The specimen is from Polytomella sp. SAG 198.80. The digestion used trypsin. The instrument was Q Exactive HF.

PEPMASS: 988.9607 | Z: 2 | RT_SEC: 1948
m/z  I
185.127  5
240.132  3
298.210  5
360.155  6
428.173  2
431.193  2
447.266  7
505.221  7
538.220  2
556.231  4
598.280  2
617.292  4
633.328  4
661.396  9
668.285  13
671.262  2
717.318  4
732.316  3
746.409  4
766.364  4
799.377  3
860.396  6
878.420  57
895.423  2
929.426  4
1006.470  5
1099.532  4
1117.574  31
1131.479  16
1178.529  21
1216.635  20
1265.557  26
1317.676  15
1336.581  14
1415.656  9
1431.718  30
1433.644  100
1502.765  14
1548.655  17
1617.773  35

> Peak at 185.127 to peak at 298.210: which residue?
The residue matching the gap of 113.083 is leucine or isoleucine (L/I), residue mass 113.084.

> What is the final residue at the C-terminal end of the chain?
It is lysine (K).

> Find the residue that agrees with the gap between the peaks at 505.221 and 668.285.
The residue matching the gap of 163.064 is tyrosine (Y), residue mass 163.063.

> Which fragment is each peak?
| m/z | ion |
|---|---|
| 505.22 | y4 |
| 668.29 | y5 +Y |
| 878.42 | y7 +PL |
| 1006.47 | y8 +Q |
| 1178.53 | y10 +GD |
| 1265.56 | y11 +S |
| 1336.58 | y12 +A |
| 1433.64 | y13 +P |
| 185.13 | b2 +LA |
| 298.21 | b3 +I |
| 360.16 | internal IMD |
| 428.17 | internal PASGD |
| 431.19 | internal AIMD |
| 556.23 | internal PASGDQ |
| 617.29 | internal PLYNE |
| 732.32 | internal PLYNED |

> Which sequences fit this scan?
LAIMDPASGDQPLYNEDK
Confidence: 99%

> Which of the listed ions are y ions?
y4, y5, y7, y8, y10, y11, y12 and y13.

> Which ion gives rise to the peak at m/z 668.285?
m/z 668.285 = y5; the last 5 residues (YNEDK), charge 1+.